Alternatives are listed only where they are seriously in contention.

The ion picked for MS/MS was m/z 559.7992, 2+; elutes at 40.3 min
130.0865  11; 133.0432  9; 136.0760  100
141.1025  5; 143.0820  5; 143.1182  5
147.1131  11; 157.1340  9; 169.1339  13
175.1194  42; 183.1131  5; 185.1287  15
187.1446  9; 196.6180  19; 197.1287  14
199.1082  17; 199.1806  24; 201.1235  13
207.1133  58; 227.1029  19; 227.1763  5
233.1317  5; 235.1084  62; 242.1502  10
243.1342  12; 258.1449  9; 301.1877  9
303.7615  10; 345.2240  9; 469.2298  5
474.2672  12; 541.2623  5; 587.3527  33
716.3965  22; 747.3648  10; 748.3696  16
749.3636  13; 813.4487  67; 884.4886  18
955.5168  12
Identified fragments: 175.1194 y1 +R; 345.2240 y3 +VA; 474.2672 y4 +E; 587.3527 y5 +L; 716.3965 y6 +E; 813.4487 y7 +P; 884.4886 y8 +A; 955.5168 y9 +A; 235.1084 b2 +YA; 207.1133 a2; 143.0820 int AA; 199.1082 int PE-CO; 227.1029 int PE; 243.1342 int EL; 469.2298 int PELE; 136.0760 immonium Y
Plausible peptides:
* YAAPELEVAR (0.99)
Mods: none | Mass error: +6.3 ppm | Share of listed intensity explained: 66% | Bonds covered: 8 of 9 | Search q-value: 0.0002 | Protein match: Serine incorporator 5 (SERINC5, A0A9L0T0R1) | Protein positions: 380-389

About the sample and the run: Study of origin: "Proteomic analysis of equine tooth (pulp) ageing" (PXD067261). Species of origin: Equus caballus. Experimental condition: material: dental pulp of cheek tooth; extract: guanidine hydrochloride extract. Protease for the digest: trypsin. The instrument was Q Exactive HF.